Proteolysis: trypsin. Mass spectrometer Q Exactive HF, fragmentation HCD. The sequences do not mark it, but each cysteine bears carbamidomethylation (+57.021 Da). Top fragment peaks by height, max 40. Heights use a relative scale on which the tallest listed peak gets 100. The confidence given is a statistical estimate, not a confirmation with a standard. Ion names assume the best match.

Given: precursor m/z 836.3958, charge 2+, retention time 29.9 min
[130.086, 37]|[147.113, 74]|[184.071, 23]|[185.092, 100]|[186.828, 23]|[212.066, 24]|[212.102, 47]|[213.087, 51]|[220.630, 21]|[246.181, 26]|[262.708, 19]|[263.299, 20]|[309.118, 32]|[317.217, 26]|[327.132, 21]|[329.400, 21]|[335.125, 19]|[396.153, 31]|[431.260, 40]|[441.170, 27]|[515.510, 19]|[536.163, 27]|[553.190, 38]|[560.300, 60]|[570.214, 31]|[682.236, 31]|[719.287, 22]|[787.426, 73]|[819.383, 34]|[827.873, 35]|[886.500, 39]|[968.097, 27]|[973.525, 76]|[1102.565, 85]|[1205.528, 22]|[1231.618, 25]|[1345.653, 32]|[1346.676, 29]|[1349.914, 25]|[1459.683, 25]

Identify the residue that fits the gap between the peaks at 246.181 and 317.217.
The step is 71.036; alanine (A) has residue mass 71.037 and matches it.

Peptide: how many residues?
15 residues.

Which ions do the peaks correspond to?
147.113 y1 | 246.181 y2 | 317.217 y3 | 431.260 y4 | 560.300 y5 | 787.426 y7 | 886.500 y8 | 973.525 y9 | 1102.565 y10 | 1231.618 y11 | 1345.653 y12 | 1459.683 y13 | 213.087 b2 | 327.132 b3 | 441.170 b4 | 570.214 b5 | 130.086 y1-NH3 | 309.118 b3-H2O | 553.190 b5-NH3 | 682.236 b6-NH3 | 185.092 a2 | 827.873 parent-NH3++ | 212.102 internal PN

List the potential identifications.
{"DPNNEESVNIENAVK": 0.99}